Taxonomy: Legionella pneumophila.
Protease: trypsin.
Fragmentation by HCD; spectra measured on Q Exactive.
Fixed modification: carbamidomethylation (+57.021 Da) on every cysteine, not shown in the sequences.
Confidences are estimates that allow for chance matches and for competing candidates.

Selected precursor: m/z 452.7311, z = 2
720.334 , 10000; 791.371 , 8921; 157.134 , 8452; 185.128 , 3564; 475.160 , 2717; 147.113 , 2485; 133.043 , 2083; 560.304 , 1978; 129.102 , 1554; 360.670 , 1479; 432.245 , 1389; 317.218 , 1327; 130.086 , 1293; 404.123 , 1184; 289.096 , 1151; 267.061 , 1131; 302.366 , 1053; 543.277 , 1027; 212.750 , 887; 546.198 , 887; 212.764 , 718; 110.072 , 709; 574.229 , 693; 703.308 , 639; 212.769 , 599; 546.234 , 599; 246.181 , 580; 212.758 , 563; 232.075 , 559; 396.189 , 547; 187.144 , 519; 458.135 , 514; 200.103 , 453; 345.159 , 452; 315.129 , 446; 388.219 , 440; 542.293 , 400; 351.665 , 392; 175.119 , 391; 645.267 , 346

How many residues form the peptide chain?
A total of 8 residues.

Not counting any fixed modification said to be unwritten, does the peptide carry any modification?
No.

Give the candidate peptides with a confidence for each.
LACQDAVK, high

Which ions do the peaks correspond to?
  720.334 y6
  791.371 y7
  157.134 a2
  185.128 b2
  475.160 internal ACQD
  147.113 y1
  133.043 imm. C(cam)
  560.304 y5
  129.102 y1-H2O
  360.670 y6++
  432.245 y4
  317.218 y3
  130.086 y1-NH3
  404.123 internal CQD
  289.096 internal CQ
  543.277 y5-NH3
  703.308 y6-NH3
  246.181 y2
  232.075 internal AC
  396.189 y7++
  345.159 b3
  315.129 internal QDA
  542.293 y5-H2O
  351.665 y6-H2O++

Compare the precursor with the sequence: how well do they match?
A theoretical m/z of 452.7315 puts the error at -0.8 ppm.

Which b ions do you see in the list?
b2 and b3.